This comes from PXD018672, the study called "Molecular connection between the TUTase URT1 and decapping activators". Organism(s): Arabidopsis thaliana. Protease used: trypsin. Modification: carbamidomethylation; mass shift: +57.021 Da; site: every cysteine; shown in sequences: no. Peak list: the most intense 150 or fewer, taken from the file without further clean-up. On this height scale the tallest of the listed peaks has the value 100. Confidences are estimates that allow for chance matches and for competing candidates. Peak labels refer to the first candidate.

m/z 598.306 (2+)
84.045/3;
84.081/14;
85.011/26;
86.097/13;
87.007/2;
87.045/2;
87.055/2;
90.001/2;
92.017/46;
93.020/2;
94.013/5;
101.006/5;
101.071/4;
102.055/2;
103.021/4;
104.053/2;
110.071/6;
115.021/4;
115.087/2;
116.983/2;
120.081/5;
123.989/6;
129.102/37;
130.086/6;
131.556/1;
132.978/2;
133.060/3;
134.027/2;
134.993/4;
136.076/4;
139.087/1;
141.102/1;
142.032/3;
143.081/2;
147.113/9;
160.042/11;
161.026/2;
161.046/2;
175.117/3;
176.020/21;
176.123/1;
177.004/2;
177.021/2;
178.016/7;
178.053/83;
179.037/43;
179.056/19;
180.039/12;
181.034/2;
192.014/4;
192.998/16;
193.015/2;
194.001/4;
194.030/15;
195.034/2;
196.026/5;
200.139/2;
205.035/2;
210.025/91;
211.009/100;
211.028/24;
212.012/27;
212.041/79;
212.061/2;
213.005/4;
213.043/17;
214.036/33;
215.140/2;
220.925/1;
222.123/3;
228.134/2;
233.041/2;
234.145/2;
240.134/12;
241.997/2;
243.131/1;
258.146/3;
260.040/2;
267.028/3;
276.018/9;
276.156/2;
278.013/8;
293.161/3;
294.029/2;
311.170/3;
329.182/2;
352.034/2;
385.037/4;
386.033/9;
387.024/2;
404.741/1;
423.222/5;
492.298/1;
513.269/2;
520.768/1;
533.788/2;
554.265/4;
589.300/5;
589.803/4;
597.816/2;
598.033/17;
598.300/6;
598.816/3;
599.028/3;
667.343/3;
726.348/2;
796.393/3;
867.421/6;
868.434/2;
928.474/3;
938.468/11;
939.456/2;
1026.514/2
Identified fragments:
| m/z | ion |
|---|---|
| 147.113 | y1 +K |
| 276.156 | y2 +E |
| 423.222 | y3 +F |
| 554.265 | y4 +M |
| 667.343 | y5 +L |
| 796.393 | y6 +E |
| 867.421 | y7 +A |
| 938.468 | y8 +A |
| 533.788 | y9^2 +K |
| 258.146 | b2 +EK |
| 329.182 | b3 +A |
| 129.102 | y1-H2O |
| 130.086 | y1-NH3 |
| 240.134 | b2-H2O |
| 311.170 | b3-H2O |
| 102.055 | a1 |
| 589.300 | parent-H2O^2 |
| 84.045 | imm. E-H2O |
| 84.081 | imm. K-NH3 |
| 86.097 | imm. L/I |
| 104.053 | imm. M |
| 120.081 | imm. F |
| 589.803 | parent-H2O^2+i |
Best match: EKAAELMFEK
Confidence: highly likely, 90%
Modified residues: none
Formula: C53H86N12O17S
Intensity explained: 15%
Cleavages seen: 9 of 9
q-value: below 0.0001
Observed mass: 1194.597 Da
Residues the ladder does not order: none